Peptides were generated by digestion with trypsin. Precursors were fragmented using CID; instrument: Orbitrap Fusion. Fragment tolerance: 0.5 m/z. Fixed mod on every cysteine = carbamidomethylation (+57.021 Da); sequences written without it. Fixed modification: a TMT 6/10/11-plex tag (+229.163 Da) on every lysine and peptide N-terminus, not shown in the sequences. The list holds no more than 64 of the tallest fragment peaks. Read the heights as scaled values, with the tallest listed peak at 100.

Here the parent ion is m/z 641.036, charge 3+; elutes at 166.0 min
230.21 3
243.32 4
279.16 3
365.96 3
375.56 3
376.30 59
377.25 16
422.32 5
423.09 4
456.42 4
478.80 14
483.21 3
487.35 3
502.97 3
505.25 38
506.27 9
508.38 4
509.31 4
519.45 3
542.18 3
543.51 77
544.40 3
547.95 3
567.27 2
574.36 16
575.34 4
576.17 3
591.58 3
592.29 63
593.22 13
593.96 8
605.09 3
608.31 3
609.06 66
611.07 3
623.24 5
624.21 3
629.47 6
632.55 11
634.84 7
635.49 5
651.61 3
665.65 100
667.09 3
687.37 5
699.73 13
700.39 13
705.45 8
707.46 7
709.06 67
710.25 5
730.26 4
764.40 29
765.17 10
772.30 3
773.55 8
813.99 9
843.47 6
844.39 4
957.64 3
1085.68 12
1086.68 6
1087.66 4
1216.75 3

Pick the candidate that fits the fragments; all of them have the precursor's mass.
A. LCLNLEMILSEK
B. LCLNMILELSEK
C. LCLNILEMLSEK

(C)

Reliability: 99%
What each peak is: 376.30 -> y_1, 377.25 -> y_1 13C, 478.80 -> b_6(2+), 483.21 -> y_6(2+), 487.35 -> y_2-H2O, 505.25 -> y_2, 506.27 -> y_2 13C, 543.51 -> b_7(2+), 574.36 -> y_3-H2O, 592.29 -> y_3, 593.22 -> y_3 13C, 609.06 -> b_8(2+), 665.65 -> b_9(2+), 700.39 -> b_10-H2O(2+) or b_10-NH3(2+), 705.45 -> y_4, 709.06 -> b_10(2+), 764.40 -> b_11-H2O(2+), 773.55 -> b_11(2+), 843.47 -> b_5, 844.39 -> b_5 13C, 1085.68 -> b_7, 1086.68 -> b_7 13C, 1216.75 -> b_8